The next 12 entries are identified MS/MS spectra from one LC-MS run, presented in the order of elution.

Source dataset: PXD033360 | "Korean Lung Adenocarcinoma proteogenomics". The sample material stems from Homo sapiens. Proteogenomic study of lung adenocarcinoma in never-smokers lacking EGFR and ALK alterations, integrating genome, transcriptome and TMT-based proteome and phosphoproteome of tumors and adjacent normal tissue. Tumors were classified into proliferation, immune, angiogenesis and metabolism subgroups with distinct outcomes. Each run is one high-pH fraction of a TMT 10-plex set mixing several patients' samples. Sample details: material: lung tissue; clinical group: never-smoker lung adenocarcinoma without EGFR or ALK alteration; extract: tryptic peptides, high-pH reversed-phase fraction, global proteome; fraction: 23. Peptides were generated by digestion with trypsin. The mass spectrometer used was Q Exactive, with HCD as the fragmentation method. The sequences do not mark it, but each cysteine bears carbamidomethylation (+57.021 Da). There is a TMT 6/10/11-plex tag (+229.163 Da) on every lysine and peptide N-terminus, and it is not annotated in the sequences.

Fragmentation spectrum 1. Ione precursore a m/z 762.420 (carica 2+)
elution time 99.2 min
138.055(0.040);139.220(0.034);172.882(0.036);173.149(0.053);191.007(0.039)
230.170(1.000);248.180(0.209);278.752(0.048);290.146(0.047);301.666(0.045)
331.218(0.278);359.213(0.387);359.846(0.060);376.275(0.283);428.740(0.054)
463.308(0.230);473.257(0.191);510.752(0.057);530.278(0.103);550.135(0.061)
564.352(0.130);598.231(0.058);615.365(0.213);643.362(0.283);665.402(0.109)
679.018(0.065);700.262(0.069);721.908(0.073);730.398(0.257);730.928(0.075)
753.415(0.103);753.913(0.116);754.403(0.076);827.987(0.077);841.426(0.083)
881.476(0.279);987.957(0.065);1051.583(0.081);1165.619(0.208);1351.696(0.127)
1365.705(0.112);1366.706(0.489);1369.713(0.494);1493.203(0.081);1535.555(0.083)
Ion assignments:
y1	376.275
y2	463.308
y3	564.352
y4	665.402
y6	881.476
y8	1051.583
y9	1165.619
b1	359.213
b2	473.257
b3	530.278
b4	643.362
b5	730.398
b6-H2O	841.426
a1	331.218
a4	615.365
precursor-H2O^2+	753.415
precursor-NH3^2+	753.913
cleaved tag	230.170
Putative peptide: ENGLSETTSK
Probability: 0.99
Could also be: n/a
Monoisotopic mass: 1522.8244 Da | Order not fixed by the main ion series: none

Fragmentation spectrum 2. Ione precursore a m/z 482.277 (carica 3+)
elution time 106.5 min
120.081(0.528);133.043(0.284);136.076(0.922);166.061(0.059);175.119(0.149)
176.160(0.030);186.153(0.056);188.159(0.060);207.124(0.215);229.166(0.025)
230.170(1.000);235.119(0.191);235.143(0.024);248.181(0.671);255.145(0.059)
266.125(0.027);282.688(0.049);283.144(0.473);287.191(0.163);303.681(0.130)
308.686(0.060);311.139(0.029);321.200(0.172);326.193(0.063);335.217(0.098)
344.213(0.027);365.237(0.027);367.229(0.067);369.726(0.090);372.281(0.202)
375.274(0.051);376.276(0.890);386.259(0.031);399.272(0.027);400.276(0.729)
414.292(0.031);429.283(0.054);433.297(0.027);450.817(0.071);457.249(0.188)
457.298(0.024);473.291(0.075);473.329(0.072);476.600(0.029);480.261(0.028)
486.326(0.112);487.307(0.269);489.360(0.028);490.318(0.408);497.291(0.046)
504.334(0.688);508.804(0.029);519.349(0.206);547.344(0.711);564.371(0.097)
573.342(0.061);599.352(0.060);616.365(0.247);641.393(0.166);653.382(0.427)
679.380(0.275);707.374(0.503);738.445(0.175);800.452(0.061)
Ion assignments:
y1	376.276
y2	504.334
y3	641.393
y3^2+	321.200
y4	738.445
y4^2+	369.726
b1	287.191
b2	400.276
b3	547.344
b4	707.374
y2-H2O	486.326
y2-NH3	487.307
a2	372.281
a3	519.349
a4	679.380
precursor-NH3^3+	476.600
internal PH-CO	207.124
internal PH	235.119
internal HQ	266.125
imm. F	120.081
imm. C(cam)	133.043
cleaved tag	230.170
Putative peptide: GLFCPHQK
Probability: 0.99
Could also be: n/a
Monoisotopic mass: 1443.8062 Da | Order not fixed by the main ion series: none

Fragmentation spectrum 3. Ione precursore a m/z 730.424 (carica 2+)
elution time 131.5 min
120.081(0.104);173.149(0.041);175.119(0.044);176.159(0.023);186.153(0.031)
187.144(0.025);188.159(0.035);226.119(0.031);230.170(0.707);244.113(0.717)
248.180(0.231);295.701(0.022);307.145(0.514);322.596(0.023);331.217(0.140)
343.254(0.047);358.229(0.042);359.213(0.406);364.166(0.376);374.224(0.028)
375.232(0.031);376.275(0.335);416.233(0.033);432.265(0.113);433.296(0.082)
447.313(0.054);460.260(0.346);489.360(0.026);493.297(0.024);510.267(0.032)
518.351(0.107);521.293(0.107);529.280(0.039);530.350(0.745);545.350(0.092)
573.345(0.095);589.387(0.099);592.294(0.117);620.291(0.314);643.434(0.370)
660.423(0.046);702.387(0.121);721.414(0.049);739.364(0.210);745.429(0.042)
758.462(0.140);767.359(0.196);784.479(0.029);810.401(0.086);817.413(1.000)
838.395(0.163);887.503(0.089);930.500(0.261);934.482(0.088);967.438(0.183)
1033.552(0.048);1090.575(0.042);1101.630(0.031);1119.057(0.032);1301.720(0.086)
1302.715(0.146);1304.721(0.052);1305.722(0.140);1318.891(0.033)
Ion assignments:
y1	376.275
y2	433.296
y3	530.350
y4	643.434
y5	758.462
y6	887.503
y8	1101.630
b1	359.213
b2	460.260
b3	573.345
b4	702.387
b5	817.413
b6	930.500
a1	331.217
a2	432.265
a3	545.350
precursor-H2O^2+	721.414
cleaved tag	230.170
Putative peptide: ETIEDLPGK
Probability: 0.99
Could also be: n/a
Monoisotopic mass: 1458.8336 Da | Order not fixed by the main ion series: none

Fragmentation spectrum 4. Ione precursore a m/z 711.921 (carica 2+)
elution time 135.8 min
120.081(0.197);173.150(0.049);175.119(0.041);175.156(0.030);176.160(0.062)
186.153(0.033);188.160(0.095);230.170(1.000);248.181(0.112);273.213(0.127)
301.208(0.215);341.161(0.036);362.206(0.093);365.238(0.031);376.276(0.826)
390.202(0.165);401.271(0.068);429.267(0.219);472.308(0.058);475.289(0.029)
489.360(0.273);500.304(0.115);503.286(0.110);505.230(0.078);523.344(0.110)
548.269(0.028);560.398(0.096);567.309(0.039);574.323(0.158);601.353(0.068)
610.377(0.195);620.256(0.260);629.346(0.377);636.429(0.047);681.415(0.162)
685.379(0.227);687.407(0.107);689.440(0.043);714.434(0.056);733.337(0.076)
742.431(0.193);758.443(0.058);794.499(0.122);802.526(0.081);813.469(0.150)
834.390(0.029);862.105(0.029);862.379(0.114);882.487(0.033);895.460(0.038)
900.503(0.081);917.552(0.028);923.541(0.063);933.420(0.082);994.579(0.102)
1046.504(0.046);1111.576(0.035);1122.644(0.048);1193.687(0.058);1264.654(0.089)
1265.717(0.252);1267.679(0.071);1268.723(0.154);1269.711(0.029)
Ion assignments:
y1	376.276
y2	523.344
y3	610.377
y4	681.415
y5	794.499
y6	923.541
y7	994.579
y8	1122.644
b1	301.208
b2	429.267
b3	500.304
b4	629.346
b5	742.431
b6	813.469
b7	900.503
b7-H2O	882.487
a1	273.213
a2	401.271
a3	472.308
a4	601.353
a5	714.434
imm. F	120.081
cleaved tag	230.170
Putative peptide: AQAELASFK
Probability: 0.99
Could also be: n/a
Monoisotopic mass: 1421.8284 Da | Order not fixed by the main ion series: none
Further peaks fit a co-eluting peptide: CDDLEALK (2+), giving y2 489.360, b2 505.230, y3 560.398, b3 620.256, y4 689.440, b4 733.337, y5 802.526, b5 862.379, y6 917.552, b6 933.420, b7 1046.504

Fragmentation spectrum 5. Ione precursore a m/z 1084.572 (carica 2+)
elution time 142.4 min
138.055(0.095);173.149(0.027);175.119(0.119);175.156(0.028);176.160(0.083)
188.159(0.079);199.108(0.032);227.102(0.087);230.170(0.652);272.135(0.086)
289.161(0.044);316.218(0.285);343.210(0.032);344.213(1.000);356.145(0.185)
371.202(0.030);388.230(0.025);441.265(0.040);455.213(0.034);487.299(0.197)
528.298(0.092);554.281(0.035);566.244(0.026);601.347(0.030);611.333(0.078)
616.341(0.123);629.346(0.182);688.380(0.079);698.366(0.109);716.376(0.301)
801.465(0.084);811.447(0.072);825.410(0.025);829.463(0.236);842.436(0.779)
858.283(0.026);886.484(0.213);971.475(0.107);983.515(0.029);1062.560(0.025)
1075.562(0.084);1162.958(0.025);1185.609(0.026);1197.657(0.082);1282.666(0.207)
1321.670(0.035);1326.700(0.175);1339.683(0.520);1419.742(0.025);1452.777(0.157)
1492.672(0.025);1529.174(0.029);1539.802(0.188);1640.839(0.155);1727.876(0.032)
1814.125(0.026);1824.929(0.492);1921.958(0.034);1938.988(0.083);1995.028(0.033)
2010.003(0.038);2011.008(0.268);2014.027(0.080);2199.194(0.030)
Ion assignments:
y1	175.119
y2	289.161
y3	388.230
y4	487.299
y5	616.341
y7	842.436
y8	971.475
y10	1185.609
y11	1282.666
y12	1339.683
y13	1452.777
y14	1539.802
y15	1640.839
y16	1727.876
y17	1824.929
b1	344.213
b2	441.265
b3	528.298
b4	629.346
b5	716.376
b6	829.463
b7	886.484
b10	1197.657
b11	1326.700
y2-NH3	272.135
y3-NH3	371.202
y7-NH3	825.410
y12-H2O	1321.670
b4-H2O	611.333
b5-H2O	698.366
b6-H2O	811.447
a1	316.218
a4	601.347
a5	688.380
a6	801.465
precursor-H2O^2+	1075.562
internal PT	199.108
internal EP	227.102
internal EPE	356.145
internal PEEV	455.213
internal PEEVV	554.281
cleaved tag	230.170
Putative peptide: NPSTSLGPTLEPEEVVNR
Probability: 0.99
Could also be: n/a
Monoisotopic mass: 2167.1324 Da | Order not fixed by the main ion series: T9-L10, P12-E13

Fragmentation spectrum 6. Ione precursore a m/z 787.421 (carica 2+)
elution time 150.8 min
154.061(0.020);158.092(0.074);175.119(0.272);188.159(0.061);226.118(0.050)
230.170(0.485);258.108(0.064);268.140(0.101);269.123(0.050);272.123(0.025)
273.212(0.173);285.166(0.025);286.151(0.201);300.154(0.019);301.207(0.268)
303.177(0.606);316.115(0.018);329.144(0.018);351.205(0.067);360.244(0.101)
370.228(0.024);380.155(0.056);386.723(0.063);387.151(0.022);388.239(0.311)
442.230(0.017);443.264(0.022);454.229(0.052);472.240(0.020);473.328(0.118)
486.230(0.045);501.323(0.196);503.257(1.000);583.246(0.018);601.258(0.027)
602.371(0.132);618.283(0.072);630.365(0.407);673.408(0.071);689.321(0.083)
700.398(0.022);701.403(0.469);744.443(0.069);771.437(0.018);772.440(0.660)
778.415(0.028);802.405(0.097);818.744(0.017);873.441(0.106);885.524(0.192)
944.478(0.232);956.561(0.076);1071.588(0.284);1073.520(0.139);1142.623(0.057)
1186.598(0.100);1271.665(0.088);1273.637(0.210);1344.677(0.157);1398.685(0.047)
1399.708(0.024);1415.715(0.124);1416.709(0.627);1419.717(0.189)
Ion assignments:
y1	175.119
y2	303.177
y4	503.257
y5	618.283
y6	689.321
y7	802.405
y8	873.441
y9	944.478
y10	1073.520
y11	1186.598
y12	1273.637
b1	301.207
b2	388.239
b3	501.323
b4	630.365
b5	701.403
b6	772.440
b7	885.524
b8	956.561
b9	1071.588
b10	1142.623
b11	1271.665
y1-NH3	158.092
y2-H2O	285.166
y2-NH3	286.151
y4-NH3	486.230
y5-NH3	601.258
b2-H2O	370.228
a1	273.212
a2	360.244
a3	473.328
a4	602.371
a5	673.408
a6	744.443
precursor-H2O^2+	778.415
internal EQ	258.108
internal EAA	272.123
internal IAD	300.154
internal DAE	316.115
internal AEQ	329.144
internal ADAE	387.151
cleaved tag	230.170
Putative peptide: ASLEAAIADAEQR
Probability: 0.99
Could also be: n/a
Monoisotopic mass: 1572.8310 Da | Order not fixed by the main ion series: none

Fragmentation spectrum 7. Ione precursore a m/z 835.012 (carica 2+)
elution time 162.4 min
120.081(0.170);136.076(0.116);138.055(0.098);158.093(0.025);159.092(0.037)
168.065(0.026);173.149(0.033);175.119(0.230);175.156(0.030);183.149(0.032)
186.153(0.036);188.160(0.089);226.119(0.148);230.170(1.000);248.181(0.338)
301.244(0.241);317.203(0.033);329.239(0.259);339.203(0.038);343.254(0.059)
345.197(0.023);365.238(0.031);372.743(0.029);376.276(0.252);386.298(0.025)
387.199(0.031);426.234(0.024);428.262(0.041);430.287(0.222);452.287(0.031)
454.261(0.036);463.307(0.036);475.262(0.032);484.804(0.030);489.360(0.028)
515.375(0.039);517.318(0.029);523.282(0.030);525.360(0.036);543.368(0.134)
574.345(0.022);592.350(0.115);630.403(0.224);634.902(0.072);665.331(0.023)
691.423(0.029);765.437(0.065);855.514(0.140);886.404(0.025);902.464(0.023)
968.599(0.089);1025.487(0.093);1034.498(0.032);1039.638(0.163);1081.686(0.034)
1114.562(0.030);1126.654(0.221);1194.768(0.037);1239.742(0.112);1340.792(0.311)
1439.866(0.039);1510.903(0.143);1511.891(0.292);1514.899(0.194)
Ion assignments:
y1	175.119
y4	475.262
y10	1126.654
y11	1239.742
y12	1340.792
b1	329.239
b2	430.287
b3	543.368
b4	630.403
b6	855.514
b7	968.599
b8	1081.686
b9	1194.768
y1-NH3	158.093
y3-NH3	387.199
b3-H2O	525.360
a1	301.244
a3	515.375
internal PQL	339.203
internal ISPQ	426.234
internal PQLL	452.287
cleaved tag	230.170
Putative peptide: VTISPQLLLATQR
Probability: 0.99
Could also be: n/a
Monoisotopic mass: 1668.0137 Da | Order not fixed by the main ion series: P5-Q6, A10-Q12

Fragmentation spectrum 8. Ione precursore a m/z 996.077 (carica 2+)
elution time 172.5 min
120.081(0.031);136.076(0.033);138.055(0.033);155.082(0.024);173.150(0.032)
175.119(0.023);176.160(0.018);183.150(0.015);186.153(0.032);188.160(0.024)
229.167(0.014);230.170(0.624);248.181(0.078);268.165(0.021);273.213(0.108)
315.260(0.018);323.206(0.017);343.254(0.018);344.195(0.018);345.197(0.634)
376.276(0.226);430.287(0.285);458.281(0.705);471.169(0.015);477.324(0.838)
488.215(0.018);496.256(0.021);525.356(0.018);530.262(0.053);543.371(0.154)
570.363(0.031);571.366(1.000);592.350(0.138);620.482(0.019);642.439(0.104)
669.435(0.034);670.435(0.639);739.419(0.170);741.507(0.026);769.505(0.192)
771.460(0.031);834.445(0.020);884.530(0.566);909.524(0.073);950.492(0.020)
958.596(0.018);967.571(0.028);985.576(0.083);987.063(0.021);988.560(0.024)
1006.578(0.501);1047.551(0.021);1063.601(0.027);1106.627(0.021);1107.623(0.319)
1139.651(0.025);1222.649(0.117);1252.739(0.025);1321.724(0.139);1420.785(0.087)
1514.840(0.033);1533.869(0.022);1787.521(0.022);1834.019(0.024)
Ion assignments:
y1	376.276
y2	477.324
y3	592.350
y4	739.419
y6	909.524
y7	1006.578
y8	1107.623
y9	1222.649
y10	1321.724
y11	1420.785
y12	1533.869
b1	345.197
b2	458.281
b3	571.366
b4	670.435
b5	769.505
b6	884.530
b7	985.576
b9	1139.651
b10	1252.739
b12	1514.840
y7-H2O	988.560
b7-H2O	967.571
a2	430.287
a3	543.371
a4	642.439
a5	741.507
precursor-H2O^2+	987.063
internal PG	155.082
internal PGL	268.165
internal PGLFD	530.262
imm. F	120.081
cleaved tag	230.170
Putative peptide: DLLVVDTPGLFDTK
Probability: 0.99
Could also be: n/a
Monoisotopic mass: 1990.1392 Da | Order not fixed by the main ion series: none

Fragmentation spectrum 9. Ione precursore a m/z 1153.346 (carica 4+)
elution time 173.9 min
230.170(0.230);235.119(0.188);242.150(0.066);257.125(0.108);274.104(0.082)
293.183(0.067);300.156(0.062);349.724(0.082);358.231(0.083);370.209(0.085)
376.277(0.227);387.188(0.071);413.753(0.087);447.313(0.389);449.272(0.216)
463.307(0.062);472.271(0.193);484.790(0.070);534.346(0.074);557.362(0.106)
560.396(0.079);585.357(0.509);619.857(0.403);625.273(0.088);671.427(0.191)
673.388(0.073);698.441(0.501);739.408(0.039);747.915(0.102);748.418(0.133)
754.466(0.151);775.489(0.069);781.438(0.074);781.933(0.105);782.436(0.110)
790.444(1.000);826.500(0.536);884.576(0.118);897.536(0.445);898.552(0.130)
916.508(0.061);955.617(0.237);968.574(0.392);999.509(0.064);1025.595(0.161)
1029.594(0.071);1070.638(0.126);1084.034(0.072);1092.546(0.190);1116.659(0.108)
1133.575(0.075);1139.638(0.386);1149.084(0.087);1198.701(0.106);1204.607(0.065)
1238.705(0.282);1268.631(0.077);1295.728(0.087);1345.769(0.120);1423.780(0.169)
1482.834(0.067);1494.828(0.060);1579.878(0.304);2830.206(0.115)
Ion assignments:
y1	376.277
y2	447.313
y3	560.396
b1	358.231
b2	472.271
b3	585.357
b4	698.441
b5	826.500
b6	897.536
b7	968.574
b8	1025.595
b9	1139.638
b10	1238.705
b11	1295.728
b12	1423.780
b13	1494.828
y4-NH3	671.427
y6-CH4SO	884.576
y7-CH4SO	955.617
y8-CH4SO	1070.638
y9-CH4SO	1198.701
y10-CH4SO	1345.769
y11-CH4SO	1482.834
y12-CH4SO	1579.878
a3	557.362
precursor-NH3^4+	1149.084
internal PH	235.119
internal LQ	242.150
internal QQ	257.125
internal SGE	274.104
internal GEL	300.156
internal LQQ	370.209
internal SGEL	387.188
internal PHFQD	625.273
cleaved tag	230.170
Putative peptide: QNLLQAAGNVGQASGELLQQIGESDTDPHFQDALM[+15.9949]QLAK
Probability: 0.90
Could also be: n/a
Monoisotopic mass: 4609.3488 Da | Order not fixed by the main ion series: S14-Q36

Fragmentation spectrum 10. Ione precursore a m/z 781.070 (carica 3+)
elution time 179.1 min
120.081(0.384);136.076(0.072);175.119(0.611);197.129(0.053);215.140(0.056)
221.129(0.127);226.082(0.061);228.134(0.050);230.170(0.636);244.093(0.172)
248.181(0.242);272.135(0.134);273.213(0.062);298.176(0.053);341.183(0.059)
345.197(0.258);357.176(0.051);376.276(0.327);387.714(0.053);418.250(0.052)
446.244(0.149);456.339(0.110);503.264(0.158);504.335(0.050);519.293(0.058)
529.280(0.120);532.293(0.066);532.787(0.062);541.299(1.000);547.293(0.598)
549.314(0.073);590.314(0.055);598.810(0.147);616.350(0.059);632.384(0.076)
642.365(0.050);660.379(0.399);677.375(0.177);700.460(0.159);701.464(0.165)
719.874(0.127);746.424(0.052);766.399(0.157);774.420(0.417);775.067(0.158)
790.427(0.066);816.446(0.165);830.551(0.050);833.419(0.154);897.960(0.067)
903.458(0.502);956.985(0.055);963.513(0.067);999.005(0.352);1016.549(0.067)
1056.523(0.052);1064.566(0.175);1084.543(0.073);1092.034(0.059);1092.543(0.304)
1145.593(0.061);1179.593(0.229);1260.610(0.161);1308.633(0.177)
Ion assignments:
y1	175.119
y4	549.314
y5	677.375
y8^2+	541.299
y9^2+	598.810
y11^2+	719.874
y14^2+	897.960
y16^2+	999.005
b1	345.197
b2	446.244
b3	547.293
b4	660.379
b5	774.420
b6	903.458
b7	1016.549
b8	1145.593
b9	1260.610
y2-NH3	272.135
y6-NH3	816.446
y7-NH3	963.513
y8-NH3	1064.566
y8-NH3^2+	532.787
y9-NH3	1179.593
y10-NH3	1308.633
b3-H2O	529.280
b4-H2O	642.365
a2	418.250
a3	519.293
a4	632.384
a5	746.424
precursor-H2O^3+	775.067
internal TI-H2O	197.129
internal TI	215.140
internal NE-H2O	226.082
internal IN	228.134
internal NE	244.093
internal INE	357.176
internal QFLN	503.264
imm. F	120.081
cleaved tag	230.170
Putative peptide: DTTINEIEDTFRQFLNR
Probability: 0.99
Could also be: n/a
Monoisotopic mass: 2340.1913 Da | Order not fixed by the main ion series: T10-R12, F14-N16

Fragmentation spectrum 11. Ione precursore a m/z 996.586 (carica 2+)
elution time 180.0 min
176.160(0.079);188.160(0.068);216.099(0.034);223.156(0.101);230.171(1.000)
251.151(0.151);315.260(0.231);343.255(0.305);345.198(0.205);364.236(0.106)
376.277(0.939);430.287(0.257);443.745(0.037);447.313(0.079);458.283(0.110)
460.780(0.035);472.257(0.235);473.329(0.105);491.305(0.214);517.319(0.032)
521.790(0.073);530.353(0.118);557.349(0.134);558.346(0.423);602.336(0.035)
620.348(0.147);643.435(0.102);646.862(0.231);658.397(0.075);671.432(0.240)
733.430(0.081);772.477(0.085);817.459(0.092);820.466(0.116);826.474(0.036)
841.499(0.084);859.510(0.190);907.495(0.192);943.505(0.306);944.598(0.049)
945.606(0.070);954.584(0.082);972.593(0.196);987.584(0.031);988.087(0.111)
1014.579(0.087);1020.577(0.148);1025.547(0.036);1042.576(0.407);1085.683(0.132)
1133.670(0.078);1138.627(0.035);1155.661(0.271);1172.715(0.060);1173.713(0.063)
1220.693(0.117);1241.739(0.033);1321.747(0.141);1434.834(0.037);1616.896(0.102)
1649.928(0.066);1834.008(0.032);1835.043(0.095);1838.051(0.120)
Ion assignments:
y1	376.277
y2	491.305
y3	620.348
y4	733.430
y5	820.466
y6	907.495
y7	1020.577
y8	1133.670
y9	1220.693
y10	1321.747
y11	1434.834
y13	1649.928
b1	343.255
b2	430.287
b3	558.346
b4	671.432
b5	772.477
b6	859.510
b7	972.593
b8	1085.683
b9	1172.715
b13	1616.896
y3-H2O	602.336
b6-H2O	841.499
b7-H2O	954.584
b10-H2O	1241.739
a1	315.260
a3	530.353
a4	643.435
a7	944.598
precursor-H2O^2+	987.584
internal SQ	216.099
cleaved tag	230.171
b9 M+1	1173.713
Putative peptide: LSQLTSLLSSIEDK
Probability: 0.99
Could also be: n/a
Monoisotopic mass: 1991.1556 Da | Order not fixed by the main ion series: none

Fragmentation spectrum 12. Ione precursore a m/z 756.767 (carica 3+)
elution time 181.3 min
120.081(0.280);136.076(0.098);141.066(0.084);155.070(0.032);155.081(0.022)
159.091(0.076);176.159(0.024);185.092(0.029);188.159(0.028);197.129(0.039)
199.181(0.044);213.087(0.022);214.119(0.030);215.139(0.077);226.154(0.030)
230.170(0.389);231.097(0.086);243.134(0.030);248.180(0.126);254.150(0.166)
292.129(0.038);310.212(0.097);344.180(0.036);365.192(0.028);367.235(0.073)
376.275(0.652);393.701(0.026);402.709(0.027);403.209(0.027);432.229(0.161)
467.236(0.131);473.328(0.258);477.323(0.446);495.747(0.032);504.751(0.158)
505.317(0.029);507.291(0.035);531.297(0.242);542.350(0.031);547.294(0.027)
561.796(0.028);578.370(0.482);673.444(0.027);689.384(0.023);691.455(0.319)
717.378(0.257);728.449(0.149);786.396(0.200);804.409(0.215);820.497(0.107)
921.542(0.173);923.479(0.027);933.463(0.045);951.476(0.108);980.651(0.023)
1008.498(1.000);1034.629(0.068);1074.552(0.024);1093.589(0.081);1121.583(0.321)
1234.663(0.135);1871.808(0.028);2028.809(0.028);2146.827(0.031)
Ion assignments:
y1	376.275
y2	477.323
y3	578.370
y4	691.455
y5	820.497
y6	921.542
y7	1034.629
b2	432.229
b3	531.297
b4	717.378
b5	804.409
b6	951.476
b7	1008.498
b8	1121.583
b9	1234.663
y4-H2O	673.444
b5-H2O	786.396
b6-H2O	933.463
a4	689.384
a6	923.479
a8	1093.589
internal LT-H2O	197.129
internal TE-H2O	213.087
internal LT	215.139
internal TE	231.097
internal EL	243.134
internal SFG	292.129
internal LTE	344.180
imm. F	120.081
imm. W	159.091
cleaved tag	230.170
Putative peptide: SDVWSFGILLTELTTK
Probability: 0.99
Could also be: n/a
Monoisotopic mass: 2267.2819 Da | Order not fixed by the main ion series: S1-D2